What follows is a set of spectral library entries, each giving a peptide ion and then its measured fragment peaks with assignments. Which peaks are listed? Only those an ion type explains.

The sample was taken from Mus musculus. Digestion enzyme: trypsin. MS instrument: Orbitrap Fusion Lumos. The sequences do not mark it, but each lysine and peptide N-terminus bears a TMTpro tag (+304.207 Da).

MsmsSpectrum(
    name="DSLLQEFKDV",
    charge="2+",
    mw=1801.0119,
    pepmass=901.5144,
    masses=[120.081, 305.214, 420.241, 479.279, 507.273, 592.362, 602.347, 620.357, 665.415, 705.444, 733.441, 812.484, 833.502, 861.500, 941.525, 962.553, 972.525, 990.541, 1051.575, 1069.582, 1109.617, 1137.613, 1182.665, 1382.782, 1569.911, 1684.936],
    heights=[10, 45, 100, 10, 54, 36, 15, 93, 47, 12, 95, 45, 11, 71, 33, 8, 9, 75, 11, 46, 8, 36, 24, 27, 26, 40],
    assignment=["Imm-F", "whole tag", "b1", "a2", "b2", "a3", "b3-H2O", "b3", "y3", "a4", "b4", "y4", "a5", "b5", "y5", "a6", "b6-H2O", "b6", "y6-H2O", "y6", "a7", "b7", "y7", "y9", "b8", "b9"]
)
Reliability: 0.99

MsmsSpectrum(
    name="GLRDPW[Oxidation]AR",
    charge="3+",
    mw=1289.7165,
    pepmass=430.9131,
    masses=[112.087, 157.108, 158.092, 175.119, 229.129, 246.156, 272.139, 274.118, 300.134, 305.214, 362.235, 371.171, 447.324, 448.229, 475.319, 527.270, 528.256, 545.282, 614.395, 631.420, 660.307, 729.421, 746.446, 799.381, 843.499, 912.461, 1017.578, 1045.571],
    heights=[6, 3, 9, 37, 4, 7, 7, 2, 11, 5, 14, 3, 3, 6, 7, 3, 9, 100, 3, 4, 4, 4, 15, 5, 7, 2, 5, 4],
    assignment=["Imm-R-NH3", "y1-H2O", "y1-NH3", "y1", "y2-NH3", "y2", "internal-PW[Oxidation]-CO", "internal-W[Oxidation]A", "internal-PW[Oxidation]", "whole tag", "b1", "internal-PW[Oxidation]A", "a2", "y3", "b2", "y4-H2O", "y4-NH3", "y4", "b3-NH3", "b3", "y5", "b4-NH3", "b4", "y6-NH3", "b5", "y7-NH3", "a6", "b6"]
)
Reliability: 0.90